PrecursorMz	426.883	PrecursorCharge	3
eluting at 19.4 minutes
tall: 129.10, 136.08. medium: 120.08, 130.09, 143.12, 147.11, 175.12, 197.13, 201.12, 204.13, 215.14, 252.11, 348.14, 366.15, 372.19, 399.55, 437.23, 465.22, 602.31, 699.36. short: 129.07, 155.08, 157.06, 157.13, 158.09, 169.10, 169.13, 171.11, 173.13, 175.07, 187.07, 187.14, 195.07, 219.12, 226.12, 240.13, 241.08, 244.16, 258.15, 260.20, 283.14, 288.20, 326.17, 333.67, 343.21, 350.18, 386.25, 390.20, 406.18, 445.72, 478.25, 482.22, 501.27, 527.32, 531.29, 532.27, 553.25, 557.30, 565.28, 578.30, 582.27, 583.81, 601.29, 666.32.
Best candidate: QLEELTDKM[Oxidation]R
Estimated probability: 0.90
Mods: oxidation on M9; Elemental formula: C52H91N15O20S; Explained intensity: 12%; Backbone bonds with an ion: 4 of 9; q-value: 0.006
Peak labels:
- y1-17, 158.09
- y1, 175.12
- y4(2+), 283.14
- y5(2+), 333.67
- y3-64, 386.25
- y6(2+), 390.20
- y7-18(2+), 445.72
- b4-18, 482.22
- y4, 565.28
- y5, 666.32

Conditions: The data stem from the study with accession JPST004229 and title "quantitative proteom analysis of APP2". Organism of origin: Arabidopsis thaliana. The sample was digested using trypsin. Tandem mass spectra were obtained on Orbitrap Exploris 480 by means of HCD fragmentation.